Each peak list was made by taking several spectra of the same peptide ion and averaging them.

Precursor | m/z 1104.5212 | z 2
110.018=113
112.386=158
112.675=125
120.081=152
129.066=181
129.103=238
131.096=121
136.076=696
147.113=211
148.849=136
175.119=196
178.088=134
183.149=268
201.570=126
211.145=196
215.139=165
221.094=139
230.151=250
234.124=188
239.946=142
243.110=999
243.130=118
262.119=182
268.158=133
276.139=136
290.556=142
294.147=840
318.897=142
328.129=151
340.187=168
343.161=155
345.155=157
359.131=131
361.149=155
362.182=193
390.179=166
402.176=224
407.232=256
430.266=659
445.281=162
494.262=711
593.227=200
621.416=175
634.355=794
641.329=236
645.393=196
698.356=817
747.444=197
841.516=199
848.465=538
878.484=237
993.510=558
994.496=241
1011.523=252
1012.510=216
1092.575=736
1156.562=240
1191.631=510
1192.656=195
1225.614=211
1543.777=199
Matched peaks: 120.08 [immonium F], 129.07 [b2], 129.10 [y1-H2O], 136.08 [immonium Y], 147.11 [y1], 230.15 [y2-CH4SO], 243.11 [b3], 276.14 [y2-H2O], 294.15 [y2], 362.18 [a4], 390.18 [b4], 407.23 [y3], 430.27 [y4-CH4SO], 494.26 [y4], 593.23 [b6-NH3], 634.36 [y6-CH4SO], 641.33 [y5], 698.36 [y6], 747.44 [y7-CH4SO], 878.48 [y8-CH4SO], 993.51 [y9-CH4SO], 994.50 [y9-CH4SO M+1], 1092.58 [y10-CH4SO], 1156.56 [y10], 1191.63 [y11-CH4SO]
Peptide: GANFGYDN(+0.98)LVVDMLGFSIM(+15.99)K 98%
Mods: deamidation on N8 and oxidation on M19
Theoretical neutral mass: 2207.0279 Da
Bonds covered: 10 of 19
Species: Escherichia coli
Residues whose order the peaks leave open: G1-A2, G5-V10, V11-L14

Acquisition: The sample under study is from Escherichia coli. The fragmentation method was HCD.